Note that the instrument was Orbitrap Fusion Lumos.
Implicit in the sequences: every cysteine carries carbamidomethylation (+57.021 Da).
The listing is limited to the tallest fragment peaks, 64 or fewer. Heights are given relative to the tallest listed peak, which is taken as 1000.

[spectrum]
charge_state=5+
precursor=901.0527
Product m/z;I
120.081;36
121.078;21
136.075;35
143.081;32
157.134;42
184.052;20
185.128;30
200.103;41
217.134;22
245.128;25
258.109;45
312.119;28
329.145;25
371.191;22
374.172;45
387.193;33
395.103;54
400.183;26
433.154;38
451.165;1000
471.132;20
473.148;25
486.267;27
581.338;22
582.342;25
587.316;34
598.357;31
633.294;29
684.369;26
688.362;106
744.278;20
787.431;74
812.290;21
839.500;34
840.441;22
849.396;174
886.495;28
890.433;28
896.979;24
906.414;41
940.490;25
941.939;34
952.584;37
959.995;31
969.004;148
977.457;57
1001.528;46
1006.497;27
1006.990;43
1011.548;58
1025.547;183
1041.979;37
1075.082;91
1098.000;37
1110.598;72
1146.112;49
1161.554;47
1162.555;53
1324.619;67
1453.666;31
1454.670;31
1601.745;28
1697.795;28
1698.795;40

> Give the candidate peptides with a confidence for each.
AIADKVGALLLCDMAHISGLVAAQEAANPFEYCDVVTTTTHK
Estimated confidence: 99%
Could also be: none found

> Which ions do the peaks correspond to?
mz,ion
486.267,y4
587.316,y5
688.362,y6
787.431,y7
886.495,y8
1001.528,y9
1161.554,y10
1324.619,y11
1453.666,y12
1697.795,y14
849.396,y14++
906.414,y15++
941.939,y16++
977.457,y17++
1041.979,y18++
185.128,b2
371.191,b4
598.357,b6
839.500,b9
952.584,b10
840.441,b16++
896.979,b17++
940.490,b18++
969.004,b19++
1025.547,b20++
1075.082,b21++
1110.598,b22++
1146.112,b23++
959.995,b19-H2O++
157.134,a2
143.081,internal AA
200.103,internal AQ
217.134,internal PF-CO
245.128,internal PF
258.109,internal QE
329.145,internal AQE
374.172,internal PFE
400.183,internal AAQE
812.290,internal PFEYCD
120.081,Imm-F
136.075,Imm-Y
1162.555,y10 isotope
1454.670,y12 isotope
1698.795,y14 isotope

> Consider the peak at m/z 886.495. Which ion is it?
Assignment for m/z 886.495: y8, i.e. the last 8 residues (VVTTTTHK), charge 1+.

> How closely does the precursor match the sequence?
A theoretical m/z of 901.0498 puts the error at +3.2 ppm.

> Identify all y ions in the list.
y4, y5, y6, y7, y8, y9, y10, y11, y12, y14, y15, y16, y17 and y18.